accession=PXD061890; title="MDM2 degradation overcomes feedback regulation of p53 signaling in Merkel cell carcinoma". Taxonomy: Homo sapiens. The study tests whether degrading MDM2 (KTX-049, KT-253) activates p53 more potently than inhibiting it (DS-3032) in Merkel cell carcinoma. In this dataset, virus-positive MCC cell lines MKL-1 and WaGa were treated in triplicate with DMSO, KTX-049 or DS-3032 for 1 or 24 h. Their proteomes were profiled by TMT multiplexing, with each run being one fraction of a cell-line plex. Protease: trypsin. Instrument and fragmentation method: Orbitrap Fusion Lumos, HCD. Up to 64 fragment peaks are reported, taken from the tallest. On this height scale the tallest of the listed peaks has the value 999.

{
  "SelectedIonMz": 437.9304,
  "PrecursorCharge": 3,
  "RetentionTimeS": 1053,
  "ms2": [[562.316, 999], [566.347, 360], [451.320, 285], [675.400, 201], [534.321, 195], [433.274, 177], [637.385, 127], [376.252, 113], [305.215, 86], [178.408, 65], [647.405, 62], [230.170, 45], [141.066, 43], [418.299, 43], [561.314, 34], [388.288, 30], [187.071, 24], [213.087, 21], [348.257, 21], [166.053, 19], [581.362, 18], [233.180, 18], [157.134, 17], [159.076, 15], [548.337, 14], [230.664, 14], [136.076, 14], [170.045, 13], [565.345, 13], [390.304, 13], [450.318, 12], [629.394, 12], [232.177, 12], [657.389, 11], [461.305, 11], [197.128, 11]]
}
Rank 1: (tmtpro)-AGELADK(tmtpro) (prob. 99%)
Modified residues: a TMTpro tag on the N-terminus and a TMTpro tag on K7; Formula: C45[13C]14H100N10[15N]4O18; Theoretical neutral mass: 1310.7691 Da; Precursor error: +0.2 ppm; Bonds covered: 6 of 6; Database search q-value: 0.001
Explained peaks:
- 451.320: y1
- 566.347: y2
- 637.385: y3
- 376.252: b1
- 433.274: b2
- 562.316: b3
- 675.400: b4
- 548.337: y2-H2O
- 657.389: b4-H2O
- 348.257: a1
- 534.321: a3
- 647.405: a4
- 159.076: int GE-CO
- 187.071: int GE
- 305.215: tag ion